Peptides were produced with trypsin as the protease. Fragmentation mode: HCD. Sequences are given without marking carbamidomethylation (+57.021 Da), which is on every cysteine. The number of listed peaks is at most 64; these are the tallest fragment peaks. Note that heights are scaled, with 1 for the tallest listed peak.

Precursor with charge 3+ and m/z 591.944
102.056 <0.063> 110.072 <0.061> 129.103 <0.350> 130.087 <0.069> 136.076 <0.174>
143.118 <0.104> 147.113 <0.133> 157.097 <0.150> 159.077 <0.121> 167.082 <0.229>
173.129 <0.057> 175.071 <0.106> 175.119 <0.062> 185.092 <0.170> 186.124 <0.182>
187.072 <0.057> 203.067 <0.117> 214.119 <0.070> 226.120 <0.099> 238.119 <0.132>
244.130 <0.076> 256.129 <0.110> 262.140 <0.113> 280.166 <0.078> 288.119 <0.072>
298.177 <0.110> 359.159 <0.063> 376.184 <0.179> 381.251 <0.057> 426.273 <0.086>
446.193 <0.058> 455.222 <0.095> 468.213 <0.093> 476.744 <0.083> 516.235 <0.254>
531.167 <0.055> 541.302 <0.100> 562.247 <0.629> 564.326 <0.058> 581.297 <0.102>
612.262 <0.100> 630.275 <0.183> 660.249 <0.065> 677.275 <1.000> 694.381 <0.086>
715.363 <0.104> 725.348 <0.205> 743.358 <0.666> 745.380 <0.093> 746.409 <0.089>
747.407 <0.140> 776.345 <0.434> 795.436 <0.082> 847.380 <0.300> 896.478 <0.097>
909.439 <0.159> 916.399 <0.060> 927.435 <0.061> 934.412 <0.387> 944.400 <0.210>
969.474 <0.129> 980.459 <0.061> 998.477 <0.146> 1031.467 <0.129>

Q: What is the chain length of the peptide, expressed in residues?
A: The peptide is 17 residues long.

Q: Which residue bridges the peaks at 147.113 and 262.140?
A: Gap 115.027: aspartate (D), residue mass 115.027.

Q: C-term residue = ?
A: K = lysine.

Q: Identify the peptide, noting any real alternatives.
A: DSDKPSLPSAVDGENDK (99%)

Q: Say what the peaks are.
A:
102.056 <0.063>[imm. E] 110.072 <0.061>[?] 129.103 <0.350>[y1-H2O] 130.087 <0.069>[y1-NH3] 136.076 <0.174>[?]
143.118 <0.104>[?] 147.113 <0.133>[y1] 157.097 <0.150>[internal PS-CO] 159.077 <0.121>[internal SA] 167.082 <0.229>[internal PS-H2O]
173.129 <0.057>[?] 175.071 <0.106>[a2] 175.119 <0.062>[?] 185.092 <0.170>[internal PS] 186.124 <0.182>[?]
187.072 <0.057>[internal GE] 203.067 <0.117>[b2] 214.119 <0.070>[?] 226.120 <0.099>[?] 238.119 <0.132>[internal PSA-H2O]
244.130 <0.076>[y2-H2O] 256.129 <0.110>[internal PSA] 262.140 <0.113>[y2] 280.166 <0.078>[internal PSL-H2O] 288.119 <0.072>[?]
298.177 <0.110>[internal PSL] 359.159 <0.063>[y3-NH3] 376.184 <0.179>[y3] 381.251 <0.057>[?] 426.273 <0.086>[internal KPSL]
446.193 <0.058>[b4] 455.222 <0.095>[b9-H2O++] 468.213 <0.093>[?] 476.744 <0.083>[?] 516.235 <0.254>[y10++]
531.167 <0.055>[?] 541.302 <0.100>[?] 562.247 <0.629>[y5] 564.326 <0.058>[?] 581.297 <0.102>[?]
612.262 <0.100>[b6-H2O] 630.275 <0.183>[b6] 660.249 <0.065>[y6-NH3] 677.275 <1.000>[y6] 694.381 <0.086>[?]
715.363 <0.104>[a7] 725.348 <0.205>[b7-H2O] 743.358 <0.666>[b7] 745.380 <0.093>[?] 746.409 <0.089>[?]
747.407 <0.140>[?] 776.345 <0.434>[y7] 795.436 <0.082>[?] 847.380 <0.300>[y8] 896.478 <0.097>[?]
909.439 <0.159>[b9-H2O] 916.399 <0.060>[y9-H2O] 927.435 <0.061>[b9] 934.412 <0.387>[y9] 944.400 <0.210>[?]
969.474 <0.129>[?] 980.459 <0.061>[b10-H2O] 998.477 <0.146>[b10] 1031.467 <0.129>[y10]